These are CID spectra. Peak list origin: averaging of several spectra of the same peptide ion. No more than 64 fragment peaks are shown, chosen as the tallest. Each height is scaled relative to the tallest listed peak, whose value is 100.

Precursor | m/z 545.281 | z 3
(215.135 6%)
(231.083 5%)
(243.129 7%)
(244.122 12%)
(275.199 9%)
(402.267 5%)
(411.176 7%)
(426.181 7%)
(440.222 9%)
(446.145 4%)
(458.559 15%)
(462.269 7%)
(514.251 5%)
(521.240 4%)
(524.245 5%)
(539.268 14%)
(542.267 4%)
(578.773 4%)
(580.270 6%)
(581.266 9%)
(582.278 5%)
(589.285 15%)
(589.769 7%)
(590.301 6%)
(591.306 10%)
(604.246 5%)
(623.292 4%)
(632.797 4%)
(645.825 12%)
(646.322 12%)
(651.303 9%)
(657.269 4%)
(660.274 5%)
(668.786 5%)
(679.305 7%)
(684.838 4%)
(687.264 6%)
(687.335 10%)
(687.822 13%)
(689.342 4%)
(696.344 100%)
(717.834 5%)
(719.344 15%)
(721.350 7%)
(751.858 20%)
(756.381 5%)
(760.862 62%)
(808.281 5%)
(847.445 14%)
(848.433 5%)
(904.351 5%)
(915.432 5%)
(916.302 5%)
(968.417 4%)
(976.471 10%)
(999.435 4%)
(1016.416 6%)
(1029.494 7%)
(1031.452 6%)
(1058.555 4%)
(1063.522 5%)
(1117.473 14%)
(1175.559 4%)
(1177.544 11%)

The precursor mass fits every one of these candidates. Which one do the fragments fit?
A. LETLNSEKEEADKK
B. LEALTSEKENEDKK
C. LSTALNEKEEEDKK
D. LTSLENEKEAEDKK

Option A, LETLNSEKEEADKK.

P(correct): 99%
Assignments:
| m/z | ion |
|---|---|
| 215.135 | a2 |
| 243.129 | b2 |
| 244.122 | internal-DK |
| 275.199 | y2 |
| 514.251 | b9-NH3++ |
| 539.268 | parent-H2O+++ |
| 578.773 | b10-NH3++ |
| 580.270 | y10-H2O++ |
| 589.285 | y10++ |
| 590.301 | y5 |
| 645.825 | y11++ |
| 646.322 | y11++ isotope |
| 687.335 | y12-H2O++ |
| 687.822 | y12-NH3++ |
| 696.344 | y12++ |
| 719.344 | y6 |
| 751.858 | y13-H2O++ |
| 760.862 | y13++ |
| 847.445 | y7 |
| 915.432 | b8 |
| 976.471 | y8 |
| 1063.522 | y9 |
| 1177.544 | y10 |